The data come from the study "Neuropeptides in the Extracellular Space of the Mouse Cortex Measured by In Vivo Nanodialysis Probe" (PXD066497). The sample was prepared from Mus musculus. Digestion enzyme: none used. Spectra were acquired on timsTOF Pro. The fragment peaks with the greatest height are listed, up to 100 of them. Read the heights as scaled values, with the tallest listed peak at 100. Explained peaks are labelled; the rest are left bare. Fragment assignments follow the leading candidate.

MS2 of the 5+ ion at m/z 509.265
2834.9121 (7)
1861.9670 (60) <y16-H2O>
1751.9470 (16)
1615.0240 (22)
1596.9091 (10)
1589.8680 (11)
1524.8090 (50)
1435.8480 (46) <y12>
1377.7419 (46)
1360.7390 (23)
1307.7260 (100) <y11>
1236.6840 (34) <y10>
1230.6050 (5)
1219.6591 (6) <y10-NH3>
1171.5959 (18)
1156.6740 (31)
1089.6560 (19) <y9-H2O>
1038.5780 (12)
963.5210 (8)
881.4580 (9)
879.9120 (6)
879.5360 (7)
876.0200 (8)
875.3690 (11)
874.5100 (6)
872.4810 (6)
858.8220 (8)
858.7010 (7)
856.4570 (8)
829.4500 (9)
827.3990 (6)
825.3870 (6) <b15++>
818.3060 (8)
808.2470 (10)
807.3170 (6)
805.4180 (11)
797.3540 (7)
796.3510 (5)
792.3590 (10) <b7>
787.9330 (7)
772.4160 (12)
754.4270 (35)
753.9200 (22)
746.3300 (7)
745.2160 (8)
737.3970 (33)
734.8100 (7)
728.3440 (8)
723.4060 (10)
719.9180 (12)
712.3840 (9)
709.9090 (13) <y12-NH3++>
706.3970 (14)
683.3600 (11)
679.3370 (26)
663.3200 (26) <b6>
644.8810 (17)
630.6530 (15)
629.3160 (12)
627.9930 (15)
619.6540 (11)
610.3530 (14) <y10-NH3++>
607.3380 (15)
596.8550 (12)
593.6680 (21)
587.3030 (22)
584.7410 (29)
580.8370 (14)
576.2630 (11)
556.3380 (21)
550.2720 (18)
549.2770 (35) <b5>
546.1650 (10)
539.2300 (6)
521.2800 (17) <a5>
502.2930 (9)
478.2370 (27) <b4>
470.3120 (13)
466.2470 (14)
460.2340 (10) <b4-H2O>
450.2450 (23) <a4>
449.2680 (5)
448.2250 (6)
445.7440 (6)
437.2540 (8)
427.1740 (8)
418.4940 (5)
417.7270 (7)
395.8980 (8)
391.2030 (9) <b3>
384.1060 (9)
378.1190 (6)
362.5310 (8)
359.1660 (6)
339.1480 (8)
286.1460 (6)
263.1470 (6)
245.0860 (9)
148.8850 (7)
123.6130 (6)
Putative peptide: FRSSANEDEAKAETIRSLRKSF (good)
Modified residues: none; Chemical formula: C108H176N34O37; Matched intensity: 31%; Bonds covered: 9 of 21; Protein's organism: Mus musculus